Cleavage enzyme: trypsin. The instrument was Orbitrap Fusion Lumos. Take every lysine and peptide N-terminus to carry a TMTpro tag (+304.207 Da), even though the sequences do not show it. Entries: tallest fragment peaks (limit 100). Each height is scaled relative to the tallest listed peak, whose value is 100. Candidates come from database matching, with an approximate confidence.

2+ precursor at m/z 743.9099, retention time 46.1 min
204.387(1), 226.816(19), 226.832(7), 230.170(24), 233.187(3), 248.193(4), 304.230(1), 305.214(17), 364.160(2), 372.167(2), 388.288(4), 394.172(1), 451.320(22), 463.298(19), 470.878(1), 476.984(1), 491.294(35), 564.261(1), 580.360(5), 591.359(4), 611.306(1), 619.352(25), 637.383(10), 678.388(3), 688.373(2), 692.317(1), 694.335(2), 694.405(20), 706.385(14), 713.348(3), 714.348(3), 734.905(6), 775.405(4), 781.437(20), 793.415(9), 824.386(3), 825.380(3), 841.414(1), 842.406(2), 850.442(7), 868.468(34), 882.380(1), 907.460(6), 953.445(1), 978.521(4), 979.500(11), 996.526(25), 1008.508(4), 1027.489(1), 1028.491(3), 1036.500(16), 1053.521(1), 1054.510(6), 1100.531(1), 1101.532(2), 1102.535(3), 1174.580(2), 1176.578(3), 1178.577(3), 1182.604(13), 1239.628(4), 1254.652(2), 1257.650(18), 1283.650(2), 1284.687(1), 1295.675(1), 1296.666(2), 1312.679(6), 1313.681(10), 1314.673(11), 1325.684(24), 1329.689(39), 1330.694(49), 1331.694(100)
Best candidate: WQSSGGEK
Confidence: 99%
Competing matches: nothing close
PTMs: only the fixed ones; Theoretical neutral mass: 1485.8073 Da; Explained intensity: 45%; Backbone bonds with an ion: 7 of 7; Precursor neutral mass: 1485.805 Da
Explained peaks:
- b1, 491.294
- y6, 868.468
- b2, 619.352
- y7, 996.526
- y1, 451.320
- y5, 781.437
- y4, 694.405
- a1, 463.298
- cleaved tag, 305.214
- b7, 1036.500
- b3, 706.385
- y7-NH3, 979.500
- y3, 637.383
- b4, 793.415
- b5, 850.442
- b6, 907.460
- prec-H2O++, 734.905
- y2, 580.360
- y7-H2O, 978.521
- a2, 591.359
- a7, 1008.508
- b4-H2O, 775.405
- a3, 678.388
- b3-H2O, 688.373